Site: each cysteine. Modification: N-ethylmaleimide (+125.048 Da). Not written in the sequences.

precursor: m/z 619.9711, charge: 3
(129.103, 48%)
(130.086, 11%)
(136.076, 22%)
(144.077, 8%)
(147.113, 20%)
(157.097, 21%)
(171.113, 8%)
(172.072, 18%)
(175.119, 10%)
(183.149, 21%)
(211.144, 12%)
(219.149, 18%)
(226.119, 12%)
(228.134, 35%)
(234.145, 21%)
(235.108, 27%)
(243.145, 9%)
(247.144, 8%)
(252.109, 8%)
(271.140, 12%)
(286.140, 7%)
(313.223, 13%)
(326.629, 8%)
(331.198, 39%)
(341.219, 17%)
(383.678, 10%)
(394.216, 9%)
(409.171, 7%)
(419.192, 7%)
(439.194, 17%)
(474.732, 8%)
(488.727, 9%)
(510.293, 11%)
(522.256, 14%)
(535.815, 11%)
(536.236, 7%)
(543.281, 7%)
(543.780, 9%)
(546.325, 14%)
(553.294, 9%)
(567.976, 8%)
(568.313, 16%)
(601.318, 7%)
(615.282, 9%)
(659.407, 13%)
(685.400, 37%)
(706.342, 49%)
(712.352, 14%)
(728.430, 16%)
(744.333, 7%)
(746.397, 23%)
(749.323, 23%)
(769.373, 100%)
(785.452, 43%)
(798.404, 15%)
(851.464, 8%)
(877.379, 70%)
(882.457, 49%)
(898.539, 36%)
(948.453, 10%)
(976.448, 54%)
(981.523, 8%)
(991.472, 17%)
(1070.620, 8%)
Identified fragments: 147.113 is y1 +K, 234.145 is y2 +S, 510.293 is y4 +YL, 712.352 is y6 +SD, 769.373 is y7 +G, 882.457 is y8 +L, 981.523 is y9 +V, 798.404 is y14^2, 749.323 is b6, 877.379 is b7 +Q, 439.194 is b7^2, 976.448 is b8 +V, 488.727 is b8^2, 129.103 is y1-18, 130.086 is y1-17, 235.108 is a2, 948.453 is a8, 341.219 is internal QVL, 136.076 is imm Y
Possible sequences:
#1 DFNRTDQVLGSDYLSK: 99%
Modifications: none
Formula: C80H124N22O29
Matched intensity: 45%
Backbone bonds with an ion: 9 of 15
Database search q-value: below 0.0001
Protein's organism: Drosophila melanogaster
Observed mass: 1856.891 Da
Order not shown by the fragments: D1-F2, N3-D6, S11-D12, Y13-L14

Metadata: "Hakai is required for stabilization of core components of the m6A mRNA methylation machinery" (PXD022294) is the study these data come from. The biological material was derived from Drosophila melanogaster. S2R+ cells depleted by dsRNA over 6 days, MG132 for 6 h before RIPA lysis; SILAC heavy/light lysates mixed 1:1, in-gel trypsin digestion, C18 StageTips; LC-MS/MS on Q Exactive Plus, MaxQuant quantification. Sample conditions: strain: S2R+; material: cells; genotype: control knockdown (lacZ dsRNA). Enzyme used for proteolysis: trypsin. MS instrument: Q Exactive Plus | fragmentation: HCD.